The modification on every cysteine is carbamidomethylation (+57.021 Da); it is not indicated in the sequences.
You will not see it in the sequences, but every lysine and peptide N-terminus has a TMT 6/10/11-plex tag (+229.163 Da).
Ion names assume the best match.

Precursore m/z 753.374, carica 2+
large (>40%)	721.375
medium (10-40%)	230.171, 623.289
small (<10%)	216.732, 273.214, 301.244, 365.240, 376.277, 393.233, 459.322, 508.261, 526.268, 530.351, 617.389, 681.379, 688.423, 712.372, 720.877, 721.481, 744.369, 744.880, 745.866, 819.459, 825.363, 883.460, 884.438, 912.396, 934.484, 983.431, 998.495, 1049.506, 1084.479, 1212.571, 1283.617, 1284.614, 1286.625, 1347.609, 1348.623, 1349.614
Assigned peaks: y_1 at 376.277 | y_4 at 681.379 | y_6 at 883.460 | y_7 at 998.495 | b_1 at 393.233 | b_2 at 508.261 | b_3 at 623.289 | b_5 at 825.363 | b_6 at 912.396 | b_7 at 983.431 | y_3-CH4SO at 530.351 | y_5-CH4SO at 688.423 | y_6-CH4SO at 819.459 | y_7-CH4SO at 934.484 | a_1 at 365.240 | prec-CH4SO 2+ at 721.375 | prec-H2O 2+ at 744.369 | tag ion at 230.171
Top hit: YDDMASAM(+15.99)K (confidence 99%)
Modifications: oxidation on M8
Molecular formula: C58[13C]8H106N12[15N]2O21S2
Calculated monoisotopic mass: 1504.7307 Da
Bond coverage: 7 of 8
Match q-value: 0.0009
Organism: Rattus norvegicus
Neutral mass: 1504.733 Da

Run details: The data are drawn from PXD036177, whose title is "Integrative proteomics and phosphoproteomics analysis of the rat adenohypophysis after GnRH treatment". The sample derives from Rattus norvegicus. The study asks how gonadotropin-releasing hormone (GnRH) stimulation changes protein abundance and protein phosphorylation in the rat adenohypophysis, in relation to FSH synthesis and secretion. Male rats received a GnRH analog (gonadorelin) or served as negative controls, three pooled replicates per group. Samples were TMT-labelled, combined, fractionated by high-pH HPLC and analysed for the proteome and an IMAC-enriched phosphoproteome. The proteins had been digested by trypsin. MS/MS on Q Exactive HF, fragmentation by HCD.